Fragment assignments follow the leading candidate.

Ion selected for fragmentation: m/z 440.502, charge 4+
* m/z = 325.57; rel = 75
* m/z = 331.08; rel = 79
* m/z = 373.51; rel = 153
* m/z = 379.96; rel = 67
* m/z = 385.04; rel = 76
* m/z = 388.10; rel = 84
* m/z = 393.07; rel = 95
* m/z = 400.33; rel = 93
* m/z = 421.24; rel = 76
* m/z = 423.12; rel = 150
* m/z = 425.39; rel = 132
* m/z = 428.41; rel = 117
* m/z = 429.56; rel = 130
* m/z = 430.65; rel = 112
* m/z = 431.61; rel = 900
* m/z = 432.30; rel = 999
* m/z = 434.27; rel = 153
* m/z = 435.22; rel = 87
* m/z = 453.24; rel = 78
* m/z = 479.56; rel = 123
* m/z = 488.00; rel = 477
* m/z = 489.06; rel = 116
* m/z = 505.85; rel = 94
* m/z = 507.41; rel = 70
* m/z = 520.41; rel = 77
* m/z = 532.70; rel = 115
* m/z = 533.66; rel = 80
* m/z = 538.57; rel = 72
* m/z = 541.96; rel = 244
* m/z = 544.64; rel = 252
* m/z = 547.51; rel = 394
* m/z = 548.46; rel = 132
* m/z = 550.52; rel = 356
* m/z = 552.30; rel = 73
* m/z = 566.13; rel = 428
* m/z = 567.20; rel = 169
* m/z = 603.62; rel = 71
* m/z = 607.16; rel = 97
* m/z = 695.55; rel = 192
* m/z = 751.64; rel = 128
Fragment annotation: 400.33 (y(3)); 547.51 (y(4)); 488.00 (y(8)^2+); 566.13 (y(10)^2+); 544.64 (y(14)^3+); 393.07 (b(7)^2+); 550.52 (b(10)^2+); 607.16 (b(11)^2+); 548.46 (y(4) 13C)
ID: KKNEEGVVTNLFRPK
Match confidence: 99%
Theoretical neutral mass: 1757.9788 Da
Bonds covered: 6 of 14
Taxon: Selaginella moellendorffii
Measured neutral mass: 1757.979 Da
Residues the ladder does not order: K2-E5, G6-V7, V8-N10, R13-K15

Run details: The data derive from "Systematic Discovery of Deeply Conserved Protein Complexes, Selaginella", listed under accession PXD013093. The sample material stems from Selaginella moellendorffii. Sample conditions: run type: fraction series; material: green tissue; extract: native protein extract, size exclusion chromatography; fraction: SEC fraction 06. Digestion protease: trypsin. What were the spectra measured on? Orbitrap Fusion Lumos. MS2 resolution: low (0.5 m/z tolerance).